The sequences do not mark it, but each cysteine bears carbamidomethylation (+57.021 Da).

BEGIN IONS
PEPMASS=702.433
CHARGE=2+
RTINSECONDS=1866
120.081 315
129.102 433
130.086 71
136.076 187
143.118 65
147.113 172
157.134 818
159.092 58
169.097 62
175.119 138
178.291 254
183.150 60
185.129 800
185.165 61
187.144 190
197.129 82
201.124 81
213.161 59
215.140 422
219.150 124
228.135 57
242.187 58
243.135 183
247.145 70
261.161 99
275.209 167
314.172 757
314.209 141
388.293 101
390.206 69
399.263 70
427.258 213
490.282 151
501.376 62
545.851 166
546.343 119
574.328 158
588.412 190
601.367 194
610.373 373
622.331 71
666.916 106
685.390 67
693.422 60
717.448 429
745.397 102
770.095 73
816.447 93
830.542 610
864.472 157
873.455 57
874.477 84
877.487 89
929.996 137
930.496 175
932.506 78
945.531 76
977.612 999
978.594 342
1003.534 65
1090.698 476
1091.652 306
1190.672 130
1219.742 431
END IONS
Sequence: ALELFLESLLKK (highly likely, 90%)
PTMs: none | Theoretical neutral mass: 1402.8436 Da | Matched intensity: 71% | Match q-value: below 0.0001 | From protein: Dr1-associated corepressor (Drap1, Q9D6N5) | Protein's organism: Mus musculus
Matched peaks: 120.081: immonium F | 129.102: y1-H2O | 130.086: y1-NH3 | 147.113: y1 | 157.134: a2 | 185.129: b2 | 201.124: SL internal | 215.140: LE-CO internal | 242.187: LK internal | 243.135: LE internal | 261.161: LF internal | 275.209: y2 | 314.172: b3 | 314.209: SLL internal | 388.293: y3 | 390.206: ELF internal | 399.263: a4 | 427.258: b4 | 501.376: y4 | 545.851: y9^2+ | 574.328: b5 | 588.412: y5 | 601.367: y10-H2O^2+ | 610.373: y10^2+ | 666.916: y11^2+ | 693.422: precursor-H2O^2+ | 717.448: y6 | 816.447: b7 | 830.542: y7 | 977.612: y8 | 1090.698: y9 | 1219.742: y10

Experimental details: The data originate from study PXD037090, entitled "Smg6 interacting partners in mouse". The sample under study is from Mus musculus. Sample conditions: material: chromatoid body from testis; genotype: control (Smg6 floxed, Ngn3-Cre negative); extract: DDX4 immunoprecipitation (chromatoid body isolation). Proteins were proteolysed with trypsin. Tandem mass spectra were obtained on LTQ Orbitrap Elite by means of HCD fragmentation.